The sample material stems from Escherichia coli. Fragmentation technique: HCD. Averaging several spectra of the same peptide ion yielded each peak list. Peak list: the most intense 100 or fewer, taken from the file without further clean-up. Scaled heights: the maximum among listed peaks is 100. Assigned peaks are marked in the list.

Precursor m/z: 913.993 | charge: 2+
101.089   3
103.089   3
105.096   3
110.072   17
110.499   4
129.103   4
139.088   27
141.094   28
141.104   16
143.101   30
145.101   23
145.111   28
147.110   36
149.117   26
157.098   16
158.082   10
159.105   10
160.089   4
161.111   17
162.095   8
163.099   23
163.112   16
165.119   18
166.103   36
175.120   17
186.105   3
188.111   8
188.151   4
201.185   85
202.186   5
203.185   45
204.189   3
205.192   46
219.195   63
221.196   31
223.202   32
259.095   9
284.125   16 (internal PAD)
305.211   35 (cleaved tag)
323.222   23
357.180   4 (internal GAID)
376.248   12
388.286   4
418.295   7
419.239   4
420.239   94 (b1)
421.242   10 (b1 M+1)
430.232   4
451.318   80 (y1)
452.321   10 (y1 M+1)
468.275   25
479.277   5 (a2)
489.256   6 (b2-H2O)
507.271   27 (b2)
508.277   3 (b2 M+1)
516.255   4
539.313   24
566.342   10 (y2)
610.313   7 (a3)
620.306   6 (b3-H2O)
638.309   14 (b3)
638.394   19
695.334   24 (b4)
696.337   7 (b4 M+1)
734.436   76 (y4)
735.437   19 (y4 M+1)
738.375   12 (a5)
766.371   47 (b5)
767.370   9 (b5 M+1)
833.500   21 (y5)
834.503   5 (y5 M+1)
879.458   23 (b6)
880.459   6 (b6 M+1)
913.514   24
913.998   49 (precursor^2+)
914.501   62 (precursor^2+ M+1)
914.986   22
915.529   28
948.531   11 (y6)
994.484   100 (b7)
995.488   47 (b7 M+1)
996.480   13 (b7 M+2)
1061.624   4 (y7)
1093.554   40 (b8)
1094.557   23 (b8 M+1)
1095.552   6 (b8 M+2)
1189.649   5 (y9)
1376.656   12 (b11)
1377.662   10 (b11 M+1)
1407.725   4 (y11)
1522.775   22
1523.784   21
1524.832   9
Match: [iTRAQ8plex]-DSMGAIDVPADK[iTRAQ8plex]
Estimated confidence: 0.99
Backbone bonds with an ion: 10 of 11